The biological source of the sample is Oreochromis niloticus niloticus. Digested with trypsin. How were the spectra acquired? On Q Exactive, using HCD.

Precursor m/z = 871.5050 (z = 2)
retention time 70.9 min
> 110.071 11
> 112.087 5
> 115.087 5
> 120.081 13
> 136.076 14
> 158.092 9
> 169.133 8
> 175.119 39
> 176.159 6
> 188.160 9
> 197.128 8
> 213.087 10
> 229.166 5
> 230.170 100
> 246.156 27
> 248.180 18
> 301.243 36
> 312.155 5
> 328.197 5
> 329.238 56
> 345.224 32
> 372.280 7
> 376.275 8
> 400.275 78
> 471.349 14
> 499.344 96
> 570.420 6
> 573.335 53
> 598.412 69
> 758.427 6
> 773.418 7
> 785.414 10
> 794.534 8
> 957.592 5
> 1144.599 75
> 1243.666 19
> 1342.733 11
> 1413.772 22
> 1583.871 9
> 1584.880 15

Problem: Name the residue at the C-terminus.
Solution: R (arginine).

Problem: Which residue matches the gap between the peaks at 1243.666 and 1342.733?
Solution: The gap amounts to 99.067; the matching residue is valine (V) at residue mass 99.068.

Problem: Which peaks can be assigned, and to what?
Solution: 112.09 is immonium R-NH3, 136.08 is immonium Y, 158.09 is y1-NH3, 169.13 is int. VP-CO, 175.12 is y1, 197.13 is int. VP, 213.09 is int. PD, 230.17 is whole tag, 301.24 is a1, 312.16 is int. PDV, 328.20 is y3-NH3, 329.24 is b1, 345.22 is y3, 372.28 is a2, 400.28 is b2, 471.35 is a3, 499.34 is b3, 570.42 is a4, 573.34 is y5, 598.41 is b4, 785.41 is y7, 794.53 is b6, 957.59 is b7, 1144.60 is y10, 1243.67 is y11, 1342.73 is y12, 1413.77 is y13

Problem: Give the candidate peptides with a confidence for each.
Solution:
1. [+229.1629]-VAVVPVYPDVEGIR, 0.99

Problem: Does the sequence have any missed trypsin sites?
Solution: The peptide contains none.

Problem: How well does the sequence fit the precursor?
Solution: Error in ppm: -1.3 (calculated m/z 871.5061).

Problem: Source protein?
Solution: Collagen alpha-1(XII) chain (col12a1b, A0A669BA85), residues 2142 to 2155.